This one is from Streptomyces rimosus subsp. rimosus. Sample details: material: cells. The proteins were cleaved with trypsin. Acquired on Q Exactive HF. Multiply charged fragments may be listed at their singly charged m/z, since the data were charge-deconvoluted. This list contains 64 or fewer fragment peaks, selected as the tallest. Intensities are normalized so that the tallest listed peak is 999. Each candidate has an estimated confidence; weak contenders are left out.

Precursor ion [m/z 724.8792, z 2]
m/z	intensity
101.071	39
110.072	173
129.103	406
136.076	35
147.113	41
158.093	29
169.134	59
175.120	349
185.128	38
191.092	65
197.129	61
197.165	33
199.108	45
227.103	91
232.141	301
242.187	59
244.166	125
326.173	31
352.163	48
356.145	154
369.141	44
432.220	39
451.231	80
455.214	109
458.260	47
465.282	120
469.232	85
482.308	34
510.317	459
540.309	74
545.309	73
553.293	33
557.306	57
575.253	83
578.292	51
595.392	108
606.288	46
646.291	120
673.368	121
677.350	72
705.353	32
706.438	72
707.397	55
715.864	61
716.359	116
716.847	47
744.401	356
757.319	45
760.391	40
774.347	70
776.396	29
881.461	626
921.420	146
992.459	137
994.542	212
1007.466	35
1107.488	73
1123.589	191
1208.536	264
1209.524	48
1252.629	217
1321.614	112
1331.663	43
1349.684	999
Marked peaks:
* 1349.684 = y11+
* 881.461 = y7+
* 744.401 = y6+
* 175.120 = y1+
* 1252.629 = y10+
* 994.542 = y8+
* 1123.589 = y9+
* 110.072 = immonium H
* 356.145 = int PEE
* 673.368 = y5+
* 455.214 = b4+
* 227.103 = int PE
* 469.232 = int PEEL
* 451.231 = int ELHA
* 545.309 = y4+
* 197.129 = b2+
* 169.134 = a2+
* 606.288 = int PEELH
* 199.108 = int PE-CO
* 1331.663 = y11-H2O+
* 101.071 = immonium Q
* 432.220 = y3+
* 553.293 = y9-H2O++
* 705.353 = b6+
* 326.173 = b3+
* 158.093 = y1-NH3+
* 776.396 = b7+
Candidates:
- VPEELHAQLQER (confidence 99%)
Mods: none; Calculated mass: 1447.7419 Da; Precursor error: +1.3 ppm; Intensity explained: 54%; Backbone bonds with an ion: 10 of 11; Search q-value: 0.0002; Protein: Ribbon-helix-helix protein, copG family (SRIMR7_41600, A0ABY3ZFN1); Taxon: Streptomyces rimosus; Neutral mass: 1447.744 Da; Order not fixed by the main ion series: Q10-E11